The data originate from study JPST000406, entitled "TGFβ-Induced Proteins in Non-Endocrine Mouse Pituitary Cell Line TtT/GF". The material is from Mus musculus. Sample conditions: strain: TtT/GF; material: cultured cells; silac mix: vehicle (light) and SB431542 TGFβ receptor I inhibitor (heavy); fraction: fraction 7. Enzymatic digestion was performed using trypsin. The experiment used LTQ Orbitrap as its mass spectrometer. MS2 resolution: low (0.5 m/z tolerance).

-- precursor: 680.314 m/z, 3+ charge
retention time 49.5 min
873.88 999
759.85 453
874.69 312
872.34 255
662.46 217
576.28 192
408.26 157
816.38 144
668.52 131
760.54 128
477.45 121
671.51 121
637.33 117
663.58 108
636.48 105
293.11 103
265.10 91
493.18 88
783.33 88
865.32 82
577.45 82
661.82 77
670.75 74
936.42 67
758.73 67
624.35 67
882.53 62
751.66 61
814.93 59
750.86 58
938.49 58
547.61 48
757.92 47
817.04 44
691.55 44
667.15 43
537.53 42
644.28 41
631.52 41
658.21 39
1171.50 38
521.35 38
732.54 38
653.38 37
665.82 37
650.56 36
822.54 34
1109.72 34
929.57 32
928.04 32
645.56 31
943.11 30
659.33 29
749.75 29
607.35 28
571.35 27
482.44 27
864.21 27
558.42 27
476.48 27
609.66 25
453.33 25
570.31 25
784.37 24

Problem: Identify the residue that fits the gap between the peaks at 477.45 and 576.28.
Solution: The step is 98.83; valine (V) has residue mass 99.07 and matches it.

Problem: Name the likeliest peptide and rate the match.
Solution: YEDIC(+57.02)PSTHNMDVPNIK(+6.02) 99%

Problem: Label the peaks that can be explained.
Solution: 265.10 a2; 293.11 b2; 408.26 b3; 477.45 y4; 493.18 a4; 521.35 b4; 537.53 y9²⁺; 558.42 y5-H2O; 576.28 y5; 577.45 y5 isotope; 631.52 y11²⁺; 691.55 y6; 759.85 y13²⁺; 816.38 y14²⁺; 822.54 y7; 865.32 b7; 873.88 y15²⁺; 936.42 y8; 938.49 y16²⁺

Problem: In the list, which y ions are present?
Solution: y4, y5, y6, y7, y8, y9, y11, y13, y14, y15 and y16.